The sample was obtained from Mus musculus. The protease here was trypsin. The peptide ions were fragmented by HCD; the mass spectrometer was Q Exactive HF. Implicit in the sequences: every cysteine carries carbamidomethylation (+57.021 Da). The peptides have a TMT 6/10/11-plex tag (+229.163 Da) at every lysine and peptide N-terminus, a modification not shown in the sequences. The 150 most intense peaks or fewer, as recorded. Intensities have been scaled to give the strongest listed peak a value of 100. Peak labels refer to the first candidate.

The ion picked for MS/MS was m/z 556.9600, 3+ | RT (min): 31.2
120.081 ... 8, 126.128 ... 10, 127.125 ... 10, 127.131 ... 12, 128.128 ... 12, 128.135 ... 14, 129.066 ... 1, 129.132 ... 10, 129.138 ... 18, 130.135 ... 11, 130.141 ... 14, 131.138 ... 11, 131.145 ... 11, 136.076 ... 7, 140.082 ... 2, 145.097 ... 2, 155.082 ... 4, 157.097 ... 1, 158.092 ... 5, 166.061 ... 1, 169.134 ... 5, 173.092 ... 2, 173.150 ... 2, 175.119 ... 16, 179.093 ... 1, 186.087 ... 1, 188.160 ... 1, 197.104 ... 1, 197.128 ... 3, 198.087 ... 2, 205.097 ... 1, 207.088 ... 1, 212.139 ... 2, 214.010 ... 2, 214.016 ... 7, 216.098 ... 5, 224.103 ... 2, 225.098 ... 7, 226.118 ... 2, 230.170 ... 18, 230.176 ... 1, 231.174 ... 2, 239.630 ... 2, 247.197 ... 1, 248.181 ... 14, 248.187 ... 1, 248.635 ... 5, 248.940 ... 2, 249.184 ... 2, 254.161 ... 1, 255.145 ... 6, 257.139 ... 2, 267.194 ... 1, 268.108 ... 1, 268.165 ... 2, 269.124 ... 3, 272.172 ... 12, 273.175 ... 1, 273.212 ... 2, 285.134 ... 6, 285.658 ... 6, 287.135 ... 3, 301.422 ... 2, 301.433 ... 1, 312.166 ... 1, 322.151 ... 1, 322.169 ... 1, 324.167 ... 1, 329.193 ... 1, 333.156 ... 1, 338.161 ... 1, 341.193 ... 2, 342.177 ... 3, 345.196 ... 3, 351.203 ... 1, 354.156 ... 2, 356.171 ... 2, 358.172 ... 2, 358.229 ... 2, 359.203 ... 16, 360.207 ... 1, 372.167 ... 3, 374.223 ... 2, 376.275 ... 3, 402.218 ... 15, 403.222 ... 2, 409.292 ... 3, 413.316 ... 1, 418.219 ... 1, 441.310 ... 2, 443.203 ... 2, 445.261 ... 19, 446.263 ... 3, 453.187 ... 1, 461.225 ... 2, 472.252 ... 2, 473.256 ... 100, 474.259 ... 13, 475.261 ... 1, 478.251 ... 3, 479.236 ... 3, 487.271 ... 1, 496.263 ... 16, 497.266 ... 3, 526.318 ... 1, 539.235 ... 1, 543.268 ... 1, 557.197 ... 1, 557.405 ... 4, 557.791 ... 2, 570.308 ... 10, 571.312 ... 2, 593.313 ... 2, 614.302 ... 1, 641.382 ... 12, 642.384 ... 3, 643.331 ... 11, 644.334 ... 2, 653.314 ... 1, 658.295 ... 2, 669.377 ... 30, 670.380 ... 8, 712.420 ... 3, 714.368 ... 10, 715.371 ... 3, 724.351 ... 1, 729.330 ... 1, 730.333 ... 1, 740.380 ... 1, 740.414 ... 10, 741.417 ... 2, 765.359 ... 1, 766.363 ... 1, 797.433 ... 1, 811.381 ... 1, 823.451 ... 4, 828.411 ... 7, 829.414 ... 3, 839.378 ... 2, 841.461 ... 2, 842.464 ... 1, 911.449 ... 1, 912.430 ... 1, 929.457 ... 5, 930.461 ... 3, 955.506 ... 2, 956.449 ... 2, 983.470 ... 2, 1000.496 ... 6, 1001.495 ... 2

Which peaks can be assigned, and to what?
175.119 -> y1+ +R | 272.172 -> y2+ +P | 359.203 -> y3+ +S | 496.263 -> y4+ +H | 248.635 -> y4++ | 643.331 -> y5+ +F | 322.169 -> y5++ | 714.368 -> y6+ +A | 828.411 -> y7+ +N | 929.457 -> y8+ +T | 1000.496 -> y9+ +A | 345.196 -> b1+ +D | 402.218 -> b2+ +G | 473.256 -> b3+ +A | 570.308 -> b4+ +P | 669.377 -> b5+ +V | 740.414 -> b6+ +A | 841.461 -> b7+ +T | 955.506 -> b8+ +N | 158.092 -> y1-NH3+ | 254.161 -> y2-H2O+ | 255.145 -> y2-NH3+ | 341.193 -> y3-H2O+ | 342.177 -> y3-NH3+ | 478.251 -> y4-H2O+ | 479.236 -> y4-NH3+ | 239.630 -> y4-H2O++ | 811.381 -> y7-NH3+ | 911.449 -> y8-H2O+ | 912.430 -> y8-NH3+ | 983.470 -> y9-NH3+ | 823.451 -> b7-H2O+ | 374.223 -> a2+ | 445.261 -> a3+ | 641.382 -> a5+ | 712.420 -> a6+ | 129.066 -> int GA | 145.097 -> int AT-CO | 155.082 -> int AT-H2O | 169.134 -> int PV-CO | 173.092 -> int AT | 186.087 -> int NA | 197.104 -> int HS-CO | 197.128 -> int PV | 198.087 -> int TN-H2O | 207.088 -> int HS-H2O | 216.098 -> int TN | 225.098 -> int HS | 226.118 -> int GAP | 257.139 -> int FH-CO | 268.165 -> int APV | 269.124 -> int ATN-H2O | 285.134 -> int FH | 287.135 -> int ATN | 322.151 -> int HSP | 333.156 -> int NAF | 354.156 -> int FHS-H2O | 356.171 -> int AFH | 358.172 -> int ATNA | 372.167 -> int FHS | 443.203 -> int AFHS | 120.081 -> Imm-F | 230.170 -> tag ion | 126.128 -> reporter ion | 127.125 -> reporter ion | 127.131 -> reporter ion | 128.128 -> reporter ion | 128.135 -> reporter ion | 129.132 -> reporter ion | 129.138 -> reporter ion | 130.135 -> reporter ion | 130.141 -> reporter ion | 131.138 -> reporter ion | 131.145 -> reporter ion | 231.174 -> tag ion 13C | 273.175 -> y2+ 13C | 360.207 -> y3+ 13C | 403.222 -> b2+ 13C | 446.263 -> a3+ 13C | 474.259 -> b3+ 13C | 475.261 -> b3+ 13C2 | 497.266 -> y4+ 13C | 571.312 -> b4+ 13C | 642.384 -> a5+ 13C | 644.334 -> y5+ 13C | 670.380 -> b5+ 13C | 715.371 -> y6+ 13C | 741.417 -> b6+ 13C | 829.414 -> y7+ 13C | 842.464 -> b7+ 13C | 930.461 -> y8+ 13C | 1001.495 -> y9+ 13C

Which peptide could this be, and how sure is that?
1. DGAPVATNAFHSPR (high, 99%)

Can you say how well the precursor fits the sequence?
The theoretical m/z is 556.9600, which gives an error of -0.1 ppm.